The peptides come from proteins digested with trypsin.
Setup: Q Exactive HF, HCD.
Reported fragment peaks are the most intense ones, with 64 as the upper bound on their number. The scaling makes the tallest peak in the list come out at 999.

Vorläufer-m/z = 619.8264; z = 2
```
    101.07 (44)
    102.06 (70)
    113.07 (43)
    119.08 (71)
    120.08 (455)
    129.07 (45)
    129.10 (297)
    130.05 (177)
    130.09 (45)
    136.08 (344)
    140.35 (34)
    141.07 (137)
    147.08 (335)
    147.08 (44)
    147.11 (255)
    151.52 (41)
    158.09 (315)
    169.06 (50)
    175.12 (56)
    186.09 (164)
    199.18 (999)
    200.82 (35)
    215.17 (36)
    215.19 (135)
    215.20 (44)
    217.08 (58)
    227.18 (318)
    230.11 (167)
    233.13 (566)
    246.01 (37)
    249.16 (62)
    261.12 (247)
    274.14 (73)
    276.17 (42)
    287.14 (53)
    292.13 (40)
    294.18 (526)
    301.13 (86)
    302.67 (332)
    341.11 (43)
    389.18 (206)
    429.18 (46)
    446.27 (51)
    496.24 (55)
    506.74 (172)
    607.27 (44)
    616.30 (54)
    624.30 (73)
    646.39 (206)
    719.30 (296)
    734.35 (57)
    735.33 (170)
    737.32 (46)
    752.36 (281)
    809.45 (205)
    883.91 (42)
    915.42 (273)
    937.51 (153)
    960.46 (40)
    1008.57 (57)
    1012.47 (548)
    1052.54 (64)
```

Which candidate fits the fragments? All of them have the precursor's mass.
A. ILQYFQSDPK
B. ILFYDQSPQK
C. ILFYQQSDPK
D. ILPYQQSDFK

Final answer: D, ILPYQQSDFK. In terms of matched b and y ions, the counts are 4 for A, 4 for B, 4 for C and 9 for D.

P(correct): 0.99
Peaks accounted for:
- Q immonium, 101.07
- F immonium, 120.08
- y1-H2O, 129.10
- y1-NH3, 130.09
- Y immonium, 136.08
- y1, 147.11
- a2, 199.18
- b2, 227.18
- int(PY-CO), 233.13
- int(PY), 261.12
- y2-H2O, 276.17
- int(YQ), 292.13
- y2, 294.18
- int(PYQ), 389.18
- y4, 496.24
- y8++, 506.74
- y5-NH3, 607.27
- y5, 624.30
- int(PYQQSD), 719.30
- y6-H2O, 734.35
- y6-NH3, 735.33
- y6, 752.36
- y7, 915.42
- y8, 1012.47